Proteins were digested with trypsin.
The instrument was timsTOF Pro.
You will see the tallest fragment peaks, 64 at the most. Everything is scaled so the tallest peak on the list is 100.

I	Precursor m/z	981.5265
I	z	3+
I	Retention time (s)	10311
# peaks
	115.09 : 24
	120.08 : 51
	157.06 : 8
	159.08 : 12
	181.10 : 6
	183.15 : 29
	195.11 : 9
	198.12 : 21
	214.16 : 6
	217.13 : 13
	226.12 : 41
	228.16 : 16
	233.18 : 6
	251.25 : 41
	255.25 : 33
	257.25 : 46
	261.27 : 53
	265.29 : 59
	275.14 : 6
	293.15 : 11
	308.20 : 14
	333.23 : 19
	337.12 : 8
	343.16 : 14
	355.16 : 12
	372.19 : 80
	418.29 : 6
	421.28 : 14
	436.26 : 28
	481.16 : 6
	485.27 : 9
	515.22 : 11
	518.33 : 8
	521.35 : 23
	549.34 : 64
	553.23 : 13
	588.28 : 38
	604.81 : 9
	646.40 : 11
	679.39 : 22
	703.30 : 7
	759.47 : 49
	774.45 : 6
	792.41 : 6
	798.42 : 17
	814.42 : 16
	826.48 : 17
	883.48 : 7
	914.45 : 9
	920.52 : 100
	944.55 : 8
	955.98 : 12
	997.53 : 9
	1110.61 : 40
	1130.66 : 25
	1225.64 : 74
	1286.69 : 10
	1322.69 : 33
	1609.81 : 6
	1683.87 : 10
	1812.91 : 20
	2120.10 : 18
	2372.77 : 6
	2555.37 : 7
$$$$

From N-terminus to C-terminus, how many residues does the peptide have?
It has 25 residues.

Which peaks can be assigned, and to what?
imm(F) (120.08); internal PLP (308.20); y3-17 (355.16); y3 (372.19); internal LPPL (421.28); internal QPLP (436.26); y4 (485.27); internal PPLQI (549.34); internal PFGTGQ (588.28); b4 (679.39); b6 (883.48); y8 (920.52); b7 (997.53); b8 (1110.61); y10 (1130.66); b9 (1225.64); b10 (1322.69); b13-18 (1609.81); b15 (1812.91); b18 (2120.10)

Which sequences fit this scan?
[TMTpro]-LSSSFGNLDPFGTGQPLPPLQIPQQ (0.99)

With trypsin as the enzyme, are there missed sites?
None.

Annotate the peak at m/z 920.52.
What appears at m/z 920.52 is y8, namely the last 8 residues (PPLQIPQQ), charge 1+.

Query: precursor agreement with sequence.
Against the calculated m/z of 981.5243, the error is +2.3 ppm.